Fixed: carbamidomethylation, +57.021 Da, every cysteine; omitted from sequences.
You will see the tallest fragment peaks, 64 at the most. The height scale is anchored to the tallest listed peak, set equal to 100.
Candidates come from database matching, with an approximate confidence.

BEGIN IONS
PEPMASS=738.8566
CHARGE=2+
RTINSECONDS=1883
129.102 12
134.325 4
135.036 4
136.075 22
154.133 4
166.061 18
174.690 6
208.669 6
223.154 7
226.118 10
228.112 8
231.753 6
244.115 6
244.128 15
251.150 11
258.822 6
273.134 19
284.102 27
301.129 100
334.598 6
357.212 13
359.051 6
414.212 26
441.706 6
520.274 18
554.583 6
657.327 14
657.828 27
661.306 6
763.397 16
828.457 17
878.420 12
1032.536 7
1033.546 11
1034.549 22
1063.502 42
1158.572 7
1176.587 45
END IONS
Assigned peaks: 301.129: b2 | 1176.587: y11 | 1063.502: y10 | 414.212: b3 | 136.075: immonium Y | 273.134: a2 | 520.274: y4 | 763.397: y7 | 244.128: y2 | 657.327: y12++ | 357.212: y3 | 878.420: y8 | 129.102: y1-H2O | 251.150: int(HL) | 226.118: y2-H2O | 1158.572: y11-H2O | 223.154: int(HL-CO)
Potential peptides:
#1 YHLGQDGSVYLN(-17.03)K | 0.75
#2 another sequence or form | 0.25
Neutral mass: 1475.699 Da

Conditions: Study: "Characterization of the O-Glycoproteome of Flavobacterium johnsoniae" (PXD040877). The sample under study is from Flavobacterium johnsoniae UW101. Experimental condition: strain: UW101; extract: SDS-PAGE gel bands, trypsin digest. enzyme=trypsin. The peptides were measured on Orbitrap Fusion Lumos.